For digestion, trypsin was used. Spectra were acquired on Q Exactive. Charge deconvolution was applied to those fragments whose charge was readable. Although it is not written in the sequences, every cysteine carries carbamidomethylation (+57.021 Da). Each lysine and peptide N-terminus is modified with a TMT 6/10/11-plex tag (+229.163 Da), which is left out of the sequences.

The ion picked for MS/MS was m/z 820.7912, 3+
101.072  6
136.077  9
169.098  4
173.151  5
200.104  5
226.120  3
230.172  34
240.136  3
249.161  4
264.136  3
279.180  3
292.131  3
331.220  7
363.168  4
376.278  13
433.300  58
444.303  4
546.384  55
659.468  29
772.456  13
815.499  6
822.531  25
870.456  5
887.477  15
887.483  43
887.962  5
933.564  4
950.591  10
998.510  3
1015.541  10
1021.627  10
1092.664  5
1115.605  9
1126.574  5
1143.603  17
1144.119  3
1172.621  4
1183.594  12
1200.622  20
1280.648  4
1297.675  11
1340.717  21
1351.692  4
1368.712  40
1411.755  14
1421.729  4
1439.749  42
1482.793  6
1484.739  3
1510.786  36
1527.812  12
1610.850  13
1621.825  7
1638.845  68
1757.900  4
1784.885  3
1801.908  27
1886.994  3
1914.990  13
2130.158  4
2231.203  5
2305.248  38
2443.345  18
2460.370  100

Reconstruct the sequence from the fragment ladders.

The uncharged mass of the precursor at m/z 820.7912 (3+) is 2459.352 Da.

The y series is read from the C-terminus and starts from water plus a proton (19.018):
y1 376.278: +357.260 = K(+229.16)
y2 433.300: +57.022 = G
y3 546.384: +113.084 = L/I
y4 659.468: +113.084 = L/I
y5 822.531: +163.063 = Y
y6 950.591: +128.060 = Q
y7 1021.627: +71.036 = A
y8 1092.664: +71.037 = A
y 2130.158: +1037.494 = a gap, left open
Last y ion to MH+: 330.20 = T with the terminal +229.16

The b-ion series, read from the N-terminus, with a start of 1.007 (one proton):
b1 331.220: +330.213 = T with the terminal +229.16
b2 444.303: +113.083 = L/I
b 772.456: +328.153 = a gap, left open
b 887.477: +115.021 = D
b 1015.541: +128.064 = Q
b 1143.603: +128.062 = Q
b 1200.622: +57.019 = G
b 1297.675: +97.053 = P
b 1368.712: +71.037 = A
b 1439.749: +71.037 = A
b 1510.786: +71.037 = A
b 1638.845: +128.059 = Q
b 1801.908: +163.063 = Y
b 1914.990: +113.082 = L/I
Subtract the last b ion from the whole peptide (MH+, less water): 527.36 = a gap, left open

That gives TL[gap 328.153]DQQGPAAAQYLLGK; these steps do not settle the rest. L = Leu or Ile.

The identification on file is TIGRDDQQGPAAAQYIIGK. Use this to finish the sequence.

- GRD: calculated 328.150, observed 328.153
Total: 2459.354 Da calculated, 2459.352 Da from the precursor.

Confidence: very high
Annotation: immonium Q 101.072, immonium Y 136.077, internal-PA 169.098, internal-AQ 200.104, internal-GPA 226.120, tag ion 230.172, internal-PAA 240.136, internal-QY-CO 264.136, internal-QY 292.131, b1 331.220, internal-AQY 363.168, y1 376.278, y2 433.300, b2 444.303, y3 546.384, y4 659.468, b5 772.456, y5 822.531, b6-NH3 870.456, b6 887.477, y6-NH3 933.564, y6 950.591, b7-NH3 998.510, b7 1015.541, y7 1021.627, y8 1092.664, a8 1115.605, b8-NH3 1126.574, b8 1143.603, a9 1172.621, b9-NH3 1183.594, b9 1200.622, b10-NH3 1280.648, b10 1297.675, a11 1340.717, b11-NH3 1351.692, b11 1368.712, a12 1411.755, b12-H2O 1421.729, b12 1439.749, a13 1482.793, b13 1510.786, a14 1610.850, b14-NH3 1621.825, b14 1638.845, b15-NH3 1784.885, b15 1801.908, a16 1886.994, b16 1914.990, y18 2130.158, prec 2460.370